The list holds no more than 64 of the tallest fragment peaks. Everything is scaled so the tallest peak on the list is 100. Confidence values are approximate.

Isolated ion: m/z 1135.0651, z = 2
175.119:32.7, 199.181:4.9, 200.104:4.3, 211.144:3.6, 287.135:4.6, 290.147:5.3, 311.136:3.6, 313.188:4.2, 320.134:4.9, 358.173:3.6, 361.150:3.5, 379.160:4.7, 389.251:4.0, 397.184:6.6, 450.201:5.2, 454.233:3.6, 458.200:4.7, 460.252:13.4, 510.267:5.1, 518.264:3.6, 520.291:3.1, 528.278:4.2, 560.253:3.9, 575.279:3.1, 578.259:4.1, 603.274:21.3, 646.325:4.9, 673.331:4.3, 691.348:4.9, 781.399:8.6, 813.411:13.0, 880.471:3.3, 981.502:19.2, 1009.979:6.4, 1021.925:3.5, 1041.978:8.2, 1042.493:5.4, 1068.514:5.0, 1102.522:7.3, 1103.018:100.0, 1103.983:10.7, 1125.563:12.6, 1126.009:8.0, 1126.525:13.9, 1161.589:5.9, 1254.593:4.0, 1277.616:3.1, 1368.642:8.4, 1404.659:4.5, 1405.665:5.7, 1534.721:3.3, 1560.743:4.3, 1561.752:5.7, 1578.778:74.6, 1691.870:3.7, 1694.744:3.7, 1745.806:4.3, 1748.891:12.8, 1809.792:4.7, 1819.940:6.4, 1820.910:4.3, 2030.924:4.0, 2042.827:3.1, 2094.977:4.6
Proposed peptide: YSQAAGLPLNEGSPAPLPSEDR
Estimated probability: 99%
PTMs: none
Molecular formula: C98H153N27O35
Theoretical neutral mass: 2268.1022 Da
Bonds covered: 14 of 21
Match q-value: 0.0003
From protein: Mitochondrial Ribosomal Protein, Large (mrpl-12, O18180)
Species: Caenorhabditis elegans
Neutral mass: 2268.116 Da
Annotation: 175.119 y(1), 200.104 int(QA), 211.144 int(LP), 287.135 int(SQA), 290.147 y(2), 313.188 int(AAGL), 358.173 int(SQAA), 361.150 b(3)-H2O, 379.160 b(3), 450.201 b(4), 454.233 int(PLNE), 560.253 b(6)-H2O, 578.259 b(6), 603.274 y(5), 673.331 b(7)-H2O, 691.348 b(7), 813.411 y(7), 981.502 y(9), 1068.514 y(10), 1125.563 y(11), 1126.525 prec-NH3²⁺, 1254.593 y(12), 1368.642 y(13), 1560.743 y(15)-H2O, 1561.752 y(15)-NH3, 1578.778 y(15), 1691.870 y(16), 1748.891 y(17), 1819.940 y(18), 2094.977 b(21)

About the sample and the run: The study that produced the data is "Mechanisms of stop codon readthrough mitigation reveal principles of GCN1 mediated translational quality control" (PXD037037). Species listed for the study: Caenorhabditis elegans and Homo sapiens. Peptides were generated by digestion with trypsin. Run on Q Exactive HF, fragmented with HCD.